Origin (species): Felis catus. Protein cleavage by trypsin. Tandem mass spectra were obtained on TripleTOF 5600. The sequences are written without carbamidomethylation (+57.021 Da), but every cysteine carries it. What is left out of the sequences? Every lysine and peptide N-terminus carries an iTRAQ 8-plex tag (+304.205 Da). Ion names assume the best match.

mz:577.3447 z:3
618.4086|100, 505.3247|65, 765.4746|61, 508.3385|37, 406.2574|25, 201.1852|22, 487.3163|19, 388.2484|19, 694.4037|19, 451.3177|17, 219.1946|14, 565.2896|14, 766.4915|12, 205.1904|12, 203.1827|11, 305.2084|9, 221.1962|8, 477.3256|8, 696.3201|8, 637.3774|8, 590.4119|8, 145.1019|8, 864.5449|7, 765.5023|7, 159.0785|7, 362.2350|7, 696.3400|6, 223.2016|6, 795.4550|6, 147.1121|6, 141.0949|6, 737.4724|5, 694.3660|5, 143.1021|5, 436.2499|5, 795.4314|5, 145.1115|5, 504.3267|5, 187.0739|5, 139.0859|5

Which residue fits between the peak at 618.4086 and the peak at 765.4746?
Peak-to-peak difference 147.0660; matches phenylalanine (F), residue mass 147.0684.

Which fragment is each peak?
451.3177 y1 +K | 508.3385 y2 +G | 637.3774 y3 +E | 694.4037 y4 +G | 795.4550 y5 +T | 406.2574 b1 +T | 505.3247 b2 +V | 618.4086 b3 +I | 765.4746 b4 +F | 864.5449 b5 +V | 487.3163 b2-H2O | 477.3256 a2 | 590.4119 a3 | 305.2084 tag ion

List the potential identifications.
TVIFVATGEGK
Confidence: 0.99
Could also be: none found

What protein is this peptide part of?
6-phosphogluconolactonase (PGLS, A0ABI8AAT1), residues 199 to 209.

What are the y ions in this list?
y1, y2, y3, y4 and y5.

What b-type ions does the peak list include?
b1, b2, b3, b4 and b5.

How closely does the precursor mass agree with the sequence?
The deviation from the calculated m/z of 577.3485 is -6.5 ppm.